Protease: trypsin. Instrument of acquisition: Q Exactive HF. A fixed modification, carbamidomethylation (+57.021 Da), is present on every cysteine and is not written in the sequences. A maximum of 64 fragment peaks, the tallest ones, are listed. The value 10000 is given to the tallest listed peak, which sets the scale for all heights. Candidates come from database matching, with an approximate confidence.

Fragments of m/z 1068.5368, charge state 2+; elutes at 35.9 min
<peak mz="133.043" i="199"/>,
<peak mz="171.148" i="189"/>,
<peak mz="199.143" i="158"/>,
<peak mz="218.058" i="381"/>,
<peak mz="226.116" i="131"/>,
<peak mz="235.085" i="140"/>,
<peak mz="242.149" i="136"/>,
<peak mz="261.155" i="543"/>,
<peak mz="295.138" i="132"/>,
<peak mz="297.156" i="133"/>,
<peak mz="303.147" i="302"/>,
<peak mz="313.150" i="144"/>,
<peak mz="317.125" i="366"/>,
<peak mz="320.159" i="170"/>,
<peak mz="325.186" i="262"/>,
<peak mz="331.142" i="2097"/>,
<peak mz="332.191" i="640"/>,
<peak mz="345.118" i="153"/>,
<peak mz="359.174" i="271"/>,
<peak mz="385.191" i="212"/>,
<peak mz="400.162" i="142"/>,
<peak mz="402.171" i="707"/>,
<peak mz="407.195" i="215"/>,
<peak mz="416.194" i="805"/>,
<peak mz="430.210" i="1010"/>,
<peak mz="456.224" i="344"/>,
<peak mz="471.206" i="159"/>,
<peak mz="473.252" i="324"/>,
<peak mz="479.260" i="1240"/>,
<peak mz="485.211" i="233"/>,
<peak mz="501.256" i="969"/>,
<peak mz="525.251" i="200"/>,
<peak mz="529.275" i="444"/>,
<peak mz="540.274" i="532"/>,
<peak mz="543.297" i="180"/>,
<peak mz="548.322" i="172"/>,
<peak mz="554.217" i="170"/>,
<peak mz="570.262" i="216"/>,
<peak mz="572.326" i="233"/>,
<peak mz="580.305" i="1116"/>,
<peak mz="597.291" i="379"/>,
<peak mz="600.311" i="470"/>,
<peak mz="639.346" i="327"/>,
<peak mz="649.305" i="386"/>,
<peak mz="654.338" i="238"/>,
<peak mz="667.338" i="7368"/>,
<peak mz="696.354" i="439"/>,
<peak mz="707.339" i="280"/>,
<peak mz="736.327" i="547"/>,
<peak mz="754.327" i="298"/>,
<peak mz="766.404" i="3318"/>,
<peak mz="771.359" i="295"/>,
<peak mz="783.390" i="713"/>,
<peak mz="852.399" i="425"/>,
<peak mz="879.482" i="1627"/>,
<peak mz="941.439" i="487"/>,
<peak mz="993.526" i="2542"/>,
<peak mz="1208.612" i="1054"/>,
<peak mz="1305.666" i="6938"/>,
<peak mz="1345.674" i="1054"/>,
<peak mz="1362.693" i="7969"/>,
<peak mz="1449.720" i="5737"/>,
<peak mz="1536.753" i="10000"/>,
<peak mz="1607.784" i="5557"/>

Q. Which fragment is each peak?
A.
* 261.16 = y2 +NK
* 332.19 = y3 +A
* 479.26 = y4 +F
* 580.31 = y5 +T
* 667.34 = y6 +S
* 766.40 = y7 +V
* 879.48 = y8 +L
* 993.53 = y9 +N
* 1208.61 = y11 +SQ
* 1305.67 = y12 +P
* 1362.69 = y13 +G
* 1449.72 = y14 +S
* 1536.75 = y15 +S
* 1607.78 = y16 +A
* 199.14 = b2 +VV
* 359.17 = b3 +C
* 416.19 = b4 +G
* 529.28 = b5 +L
* 600.31 = b6 +A
* 1345.67 = y13-NH3
* 171.15 = a2
* 218.06 = internal CG
* 242.15 = internal GLA
* 295.14 = internal PSQ-H2O
* 313.15 = internal PSQ
* 317.13 = internal VCG
* 320.16 = internal TFA
* 331.14 = internal CGL
* 430.21 = internal VCGL
* 540.27 = internal PSQNL
* 639.35 = internal PSQNLV
* 133.04 = immonium C(cam)

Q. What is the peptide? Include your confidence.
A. VVCGLASSGPSQNLVSTFANK (almost certain)

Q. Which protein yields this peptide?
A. Uncharacterized protein (PPAR00522_LOCUS3193, A0A7S0UQX3, Polytomella parva), residues 68 to 88.